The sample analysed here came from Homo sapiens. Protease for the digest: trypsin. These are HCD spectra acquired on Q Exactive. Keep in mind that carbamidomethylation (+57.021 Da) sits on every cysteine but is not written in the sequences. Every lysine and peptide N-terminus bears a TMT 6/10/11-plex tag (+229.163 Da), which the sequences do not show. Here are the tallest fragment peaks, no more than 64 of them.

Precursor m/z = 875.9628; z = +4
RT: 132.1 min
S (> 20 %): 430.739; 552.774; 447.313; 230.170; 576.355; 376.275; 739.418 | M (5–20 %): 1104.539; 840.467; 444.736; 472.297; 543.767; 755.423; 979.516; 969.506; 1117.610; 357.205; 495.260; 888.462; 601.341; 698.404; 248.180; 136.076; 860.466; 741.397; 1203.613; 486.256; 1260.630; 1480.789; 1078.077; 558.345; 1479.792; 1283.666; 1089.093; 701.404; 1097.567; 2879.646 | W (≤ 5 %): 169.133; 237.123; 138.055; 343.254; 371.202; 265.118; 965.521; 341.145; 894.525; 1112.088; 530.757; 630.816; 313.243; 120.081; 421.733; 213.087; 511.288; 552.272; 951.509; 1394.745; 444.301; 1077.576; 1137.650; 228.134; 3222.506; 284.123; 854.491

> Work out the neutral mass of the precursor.
In daltons, 3499.822, from (m/z − 1.00728) × 4.

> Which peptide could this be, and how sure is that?
  LEEM[Oxidation]GFTDVGPENKPVSVQETYEAK | high

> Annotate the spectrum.
376.28	y1 +K
447.31	y2 +A
576.36	y3 +E
739.42	y4 +Y
840.47	y5 +T
969.51	y6 +E
1097.57	y7 +Q
1283.67	y9 +SV
1479.79	y11 +PV
1089.09	y15²⁺
1117.61	y16²⁺ +G
343.25	b1 +L
472.30	b2 +E
601.34	b3 +E
558.35	y3-H2O
741.40	b5-CH4SO
888.46	b6-CH4SO
1104.54	b8-CH4SO
1203.61	b9-CH4SO
1260.63	b10-CH4SO
444.30	a2
284.12	GPE internal
341.15	PEN internal
511.29	PVSVQ internal
698.40	PENK internal
894.53	PENKPV internal
120.08	immonium F
136.08	immonium Y
230.17	cleaved tag
1480.79	y11 13C

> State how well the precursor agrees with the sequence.
The calculated m/z is 875.9573, so the error is +6.3 ppm.

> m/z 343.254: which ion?
The signal at m/z 343.254 corresponds to b1, namely the first residue (L), charge 1+.

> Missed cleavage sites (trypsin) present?
Zero missed sites.